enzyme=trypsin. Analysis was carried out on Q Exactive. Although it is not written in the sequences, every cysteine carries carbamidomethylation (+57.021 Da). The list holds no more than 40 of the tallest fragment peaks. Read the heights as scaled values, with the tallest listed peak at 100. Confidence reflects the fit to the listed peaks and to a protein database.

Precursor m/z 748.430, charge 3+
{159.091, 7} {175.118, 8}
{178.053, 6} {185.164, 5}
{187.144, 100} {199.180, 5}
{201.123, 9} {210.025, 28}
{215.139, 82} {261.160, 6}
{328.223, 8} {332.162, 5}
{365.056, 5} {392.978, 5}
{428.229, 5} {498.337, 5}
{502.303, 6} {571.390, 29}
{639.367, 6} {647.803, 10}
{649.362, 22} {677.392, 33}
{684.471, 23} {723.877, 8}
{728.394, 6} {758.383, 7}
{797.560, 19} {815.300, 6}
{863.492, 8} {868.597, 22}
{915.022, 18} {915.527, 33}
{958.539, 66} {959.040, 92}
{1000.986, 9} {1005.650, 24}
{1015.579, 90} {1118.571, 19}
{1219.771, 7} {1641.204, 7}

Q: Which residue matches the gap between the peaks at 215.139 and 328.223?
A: The separation is 113.084, consistent with leucine or isoleucine (L/I) at residue mass 113.084.

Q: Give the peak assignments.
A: y1 +R (175.118), y5 (571.390), y6 +I (684.471), y7 +L (797.560), y8 +A (868.597), y9 +H (1005.650), y16²⁺ (915.022), y17²⁺ +S (958.539), b2 +TL (215.139), b3 +L (328.223), a2 (187.144), int LS (201.123), y16²⁺ isotope (915.527), y17²⁺ isotope (959.040)

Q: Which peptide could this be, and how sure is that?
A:
1) TLLSSQQEHTLHALIGILIR (very high)

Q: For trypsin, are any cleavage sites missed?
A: Missed sites: 0.

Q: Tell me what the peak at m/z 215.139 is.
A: m/z: 215.139 | Ion: b2 | Description: the first 2 residues (TL), charge 1+

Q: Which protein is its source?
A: Protein HGH1 homolog (CELE_Y54H5A.2, Q9BL64), residues 327 to 346.